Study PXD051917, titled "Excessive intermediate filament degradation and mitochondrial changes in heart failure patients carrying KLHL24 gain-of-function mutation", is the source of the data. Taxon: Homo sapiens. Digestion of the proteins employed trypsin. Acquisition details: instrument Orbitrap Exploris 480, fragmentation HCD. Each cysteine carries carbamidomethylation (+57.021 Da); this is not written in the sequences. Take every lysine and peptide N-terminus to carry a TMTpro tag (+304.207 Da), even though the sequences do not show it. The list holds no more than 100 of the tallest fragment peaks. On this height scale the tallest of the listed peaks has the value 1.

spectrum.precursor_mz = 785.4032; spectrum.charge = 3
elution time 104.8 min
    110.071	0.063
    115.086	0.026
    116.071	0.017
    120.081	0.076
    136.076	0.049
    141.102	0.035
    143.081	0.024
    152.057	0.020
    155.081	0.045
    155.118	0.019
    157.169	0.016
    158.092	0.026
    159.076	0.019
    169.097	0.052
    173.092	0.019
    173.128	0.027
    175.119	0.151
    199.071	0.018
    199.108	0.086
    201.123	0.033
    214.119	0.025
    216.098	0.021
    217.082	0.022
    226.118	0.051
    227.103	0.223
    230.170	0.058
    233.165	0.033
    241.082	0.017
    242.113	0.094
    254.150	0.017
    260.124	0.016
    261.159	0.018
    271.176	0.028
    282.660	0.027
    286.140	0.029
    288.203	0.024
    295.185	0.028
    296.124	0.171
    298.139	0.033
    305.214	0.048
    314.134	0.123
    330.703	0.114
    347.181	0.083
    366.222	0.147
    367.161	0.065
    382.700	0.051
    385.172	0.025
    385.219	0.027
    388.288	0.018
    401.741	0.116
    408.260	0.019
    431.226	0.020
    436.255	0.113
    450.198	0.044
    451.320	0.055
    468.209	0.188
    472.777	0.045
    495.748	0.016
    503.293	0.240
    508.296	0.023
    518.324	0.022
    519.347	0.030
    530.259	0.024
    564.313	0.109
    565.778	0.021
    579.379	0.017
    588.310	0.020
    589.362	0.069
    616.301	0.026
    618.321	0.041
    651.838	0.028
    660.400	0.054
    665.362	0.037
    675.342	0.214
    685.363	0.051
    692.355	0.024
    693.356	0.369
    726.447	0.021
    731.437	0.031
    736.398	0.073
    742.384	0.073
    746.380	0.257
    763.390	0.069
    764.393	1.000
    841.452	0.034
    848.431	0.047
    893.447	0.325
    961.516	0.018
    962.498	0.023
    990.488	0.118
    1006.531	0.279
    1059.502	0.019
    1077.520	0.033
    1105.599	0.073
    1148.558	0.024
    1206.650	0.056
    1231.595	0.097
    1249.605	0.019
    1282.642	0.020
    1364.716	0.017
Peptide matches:
  MQEAPESATVIFAGDTNLR [near certain, 99%]
Theoretical neutral mass: 2353.1909 Da; Intensity explained: 70%; Bonds covered: 16 of 18; Neutral mass: 2353.188 Da
Interpreted peaks:
175.119 → y1
288.203 → y2
503.293 → y4
618.321 → y5
675.342 → y6
746.380 → y7
893.447 → y8
1006.531 → y9
1105.599 → y10
1206.650 → y11
1364.716 → y13
436.255 → b1
564.313 → b2
693.356 → b3
764.393 → b4
990.488 → b6
1077.520 → b7
1148.558 → b8
1249.605 → b9
158.092 → y1-NH3
271.176 → y2-NH3
385.219 → y3-NH3
1059.502 → b7-H2O
1231.595 → b9-H2O
408.260 → a1
665.362 → a3
736.398 → a4
962.498 → a6
141.102 → internal AP-CO
155.081 → internal AT-H2O
159.076 → internal SA
169.097 → internal AP
173.092 → internal AT
173.128 → internal TV-CO
199.071 → internal ES-H2O
199.108 → internal PE-CO
201.123 → internal TV
216.098 → internal TN
217.082 → internal ES
227.103 → internal PE
233.165 → internal IF-CO
242.113 → internal SAT-H2O
260.124 → internal SAT
261.159 → internal IF
296.124 → internal PES-H2O
298.139 → internal EAP
314.134 → internal PES
385.172 → internal APES
120.081 → imm. F
305.214 → whole tag